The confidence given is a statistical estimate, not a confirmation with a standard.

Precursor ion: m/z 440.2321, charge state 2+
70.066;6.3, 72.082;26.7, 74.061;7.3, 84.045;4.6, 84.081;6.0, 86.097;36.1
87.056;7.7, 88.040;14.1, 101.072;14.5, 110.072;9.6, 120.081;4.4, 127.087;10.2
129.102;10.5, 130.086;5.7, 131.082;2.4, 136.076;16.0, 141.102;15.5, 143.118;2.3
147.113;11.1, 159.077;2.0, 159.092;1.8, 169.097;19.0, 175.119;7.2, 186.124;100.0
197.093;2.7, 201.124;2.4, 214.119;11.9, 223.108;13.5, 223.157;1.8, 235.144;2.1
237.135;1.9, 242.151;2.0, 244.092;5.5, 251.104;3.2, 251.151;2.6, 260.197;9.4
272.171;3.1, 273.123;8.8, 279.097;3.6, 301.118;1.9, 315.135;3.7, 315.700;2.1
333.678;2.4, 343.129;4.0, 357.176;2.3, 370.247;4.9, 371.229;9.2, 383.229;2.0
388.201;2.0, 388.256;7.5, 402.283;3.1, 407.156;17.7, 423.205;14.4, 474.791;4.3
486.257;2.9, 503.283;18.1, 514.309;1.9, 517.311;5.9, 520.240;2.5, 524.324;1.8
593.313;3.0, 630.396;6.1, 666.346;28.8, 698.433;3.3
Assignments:
- imm(V), 72.082
- imm(Q-NH3), 84.045
- imm(K-NH3), 84.081
- imm(L/I), 86.097
- a1, 87.056
- imm(D), 88.040
- imm(Q), 101.072
- y1-H2O, 129.102
- y1-NH3, 130.086
- imm(Y), 136.076
- y1, 147.113
- a2, 186.124
- b2-NH3, 197.093
- b2, 214.119
- int QL, 242.151
- int DQ, 244.092
- int YD-CO, 251.104
- y2, 260.197
- int YD, 279.097
- y5²⁺, 333.678
- int DQL, 357.176
- y3-H2O, 370.247
- y3-NH3, 371.229
- y3, 388.256
- int YDQ, 407.156
- y4-NH3, 486.257
- y4, 503.283
- int YDQL, 520.240
- y5, 666.346
Possible peptides: {"NVYDQLK": 0.99}
Precursor error: -0.2 ppm
Explained intensity: 68%
Bond coverage: 5 of 6
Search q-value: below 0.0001
From protein: Integral membrane export protein (FRAAL0423, Q0RTK0)
Location: 154-160
Protein's organism: Frankia alni
Neutral mass: 878.450 Da

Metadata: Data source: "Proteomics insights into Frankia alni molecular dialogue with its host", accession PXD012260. Organism of origin: Frankia alni ACN14a. Recorded for this sample: strain: ACN14a. The proteins were cleaved with trypsin. Instrument used: Q Exactive.